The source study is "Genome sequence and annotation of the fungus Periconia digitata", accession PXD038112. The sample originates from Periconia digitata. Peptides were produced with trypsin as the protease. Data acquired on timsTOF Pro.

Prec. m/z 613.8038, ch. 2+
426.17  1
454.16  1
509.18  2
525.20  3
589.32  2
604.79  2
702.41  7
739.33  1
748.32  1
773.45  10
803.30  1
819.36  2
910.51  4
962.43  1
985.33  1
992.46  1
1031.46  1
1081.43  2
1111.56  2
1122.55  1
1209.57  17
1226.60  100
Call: DSNHAITLAER
Match probability: 99%
PTMs: none
Chemical formula: C50H83N17O19
Theoretical neutral mass: 1225.6051 Da
Matched intensity: 81%
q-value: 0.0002
Protein match: 6-phosphogluconate dehydrogenase 2 (PDIGIT_LOCUS8668, A0A9W4XKS4)
Residues the ladder does not order: S2-N3, L8-R11
Assignments:
589.32,y5
702.41,y6
773.45,y7
910.51,y8
1111.56,y10
454.16,b4
525.20,b5
739.33,b7
426.17,a4
604.79,precursor-H2O++
1226.60,precursor